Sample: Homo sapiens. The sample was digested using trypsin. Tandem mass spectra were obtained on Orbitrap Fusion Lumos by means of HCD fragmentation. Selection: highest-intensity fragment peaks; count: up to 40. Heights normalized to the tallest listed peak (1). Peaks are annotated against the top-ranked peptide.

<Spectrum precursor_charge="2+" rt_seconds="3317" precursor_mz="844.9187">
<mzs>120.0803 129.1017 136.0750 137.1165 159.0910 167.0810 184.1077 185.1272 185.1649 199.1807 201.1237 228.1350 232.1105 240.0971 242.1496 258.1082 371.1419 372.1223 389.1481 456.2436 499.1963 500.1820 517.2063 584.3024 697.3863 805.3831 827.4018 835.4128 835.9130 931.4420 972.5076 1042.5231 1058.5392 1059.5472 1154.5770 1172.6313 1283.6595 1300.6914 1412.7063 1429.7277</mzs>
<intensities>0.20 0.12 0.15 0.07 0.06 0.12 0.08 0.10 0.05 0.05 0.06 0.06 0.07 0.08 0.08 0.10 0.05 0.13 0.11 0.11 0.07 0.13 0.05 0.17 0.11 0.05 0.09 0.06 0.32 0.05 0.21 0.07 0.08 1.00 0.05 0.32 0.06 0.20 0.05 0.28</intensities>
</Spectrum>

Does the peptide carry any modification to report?
Yes. Reportable: a heavy SILAC label on R14.

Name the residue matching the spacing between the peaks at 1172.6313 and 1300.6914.
They sit 128.0601 apart, and that matches glutamine (Q) (residue mass 128.0586).

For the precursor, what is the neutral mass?
In daltons, 1687.823, from (m/z − 1.00728) × 2.

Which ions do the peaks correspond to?
1059.5472 [y9]; 835.9130 [parent-H2O²⁺]; 1172.6313 [y10]; 1429.7277 [y12]; 972.5076 [y8]; 120.0803 [imm(F)]; 1300.6914 [y11]; 584.3024 [y5]; 500.1820 [b4-NH3]; 372.1223 [b3-NH3]; 389.1481 [b3]; 456.2436 [y4]; 697.3863 [y6]; 185.1272 [y1]; 258.1082 [internal EQ]; 240.0971 [internal EQ-H2O]; 242.1496 [internal QI]; 232.1105 [a2]; 1042.5231 [y9-NH3]; 499.1963 [b4-H2O]; 201.1237 [internal IS]; 1283.6595 [y11-NH3]; 371.1419 [b3-H2O]; 517.2063 [b4]; 1412.7063 [y12-NH3]

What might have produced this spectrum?
QMEQISQFLQAAER[+10.0083] (prob. 99%)

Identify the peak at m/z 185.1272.
m/z 185.1272, ion y1, the last residue (R), charge 1+.

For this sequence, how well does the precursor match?
The calculated value is m/z 844.9186, and the resulting error is +0.1 ppm.

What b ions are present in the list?
b3 and b4.

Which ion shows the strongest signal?
The peak at m/z 1059.5472 is assigned to y9, which represents the last 9 residues (SQFLQAAER), charge 1+.